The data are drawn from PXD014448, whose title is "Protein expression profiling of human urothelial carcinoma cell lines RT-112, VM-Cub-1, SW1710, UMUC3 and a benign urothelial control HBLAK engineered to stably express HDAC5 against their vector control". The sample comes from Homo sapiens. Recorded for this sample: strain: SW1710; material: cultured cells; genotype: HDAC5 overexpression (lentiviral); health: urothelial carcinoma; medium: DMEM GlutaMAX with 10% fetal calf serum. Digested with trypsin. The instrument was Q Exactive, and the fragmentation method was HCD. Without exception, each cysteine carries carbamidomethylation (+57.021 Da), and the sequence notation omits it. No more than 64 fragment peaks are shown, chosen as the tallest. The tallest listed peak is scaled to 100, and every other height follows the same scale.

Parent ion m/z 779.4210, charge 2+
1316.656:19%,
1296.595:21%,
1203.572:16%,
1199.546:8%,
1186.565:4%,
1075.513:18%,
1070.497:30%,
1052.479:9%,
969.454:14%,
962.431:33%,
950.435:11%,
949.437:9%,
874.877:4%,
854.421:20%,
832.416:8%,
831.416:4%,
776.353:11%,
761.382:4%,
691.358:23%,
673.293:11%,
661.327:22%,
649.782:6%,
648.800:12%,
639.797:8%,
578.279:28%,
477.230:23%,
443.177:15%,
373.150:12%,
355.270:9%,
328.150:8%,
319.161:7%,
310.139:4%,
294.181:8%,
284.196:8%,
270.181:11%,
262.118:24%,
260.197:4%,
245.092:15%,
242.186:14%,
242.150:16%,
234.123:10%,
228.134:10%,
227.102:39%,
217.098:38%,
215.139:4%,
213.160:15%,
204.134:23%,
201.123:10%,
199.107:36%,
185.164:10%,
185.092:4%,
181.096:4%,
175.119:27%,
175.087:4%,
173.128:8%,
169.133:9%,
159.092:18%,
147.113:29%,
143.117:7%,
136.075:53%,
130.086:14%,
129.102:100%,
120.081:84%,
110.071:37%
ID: IKLQIWDTAGQER - strong; else IKIQLWDTAGQER - very weak; else IKLQLWDTAGQER - very weak
I/L variants: identical fragment masses.
PTMs: none; Calculated monoisotopic mass: 1556.8311 Da; Precursor mass error: -2.3 ppm; Cleavages seen: 7 of 12; Neutral mass: 1556.827 Da; Order not shown by the fragments: I1-K2, T8-E12
Fragment assignments, taking the likeliest candidate: immonium W = 159.092, y1 = 175.119, b2 = 242.186, b3 = 355.270, y6 = 661.327, y7 = 776.353, y8 = 962.431, y9 = 1075.513, y10 = 1203.572, y11 = 1316.656
Probably mixed in: FNPETDYLTGTDGK/2 at m/z 779.35, with y1 = 147.113, y2 = 204.134, b2 = 262.118, y3 = 319.161, y5 = 477.230, y6 = 578.279, y7 = 691.358, y8 = 854.421, y9 = 969.454, y10 = 1070.497, y11 = 1199.546, y12 = 1296.595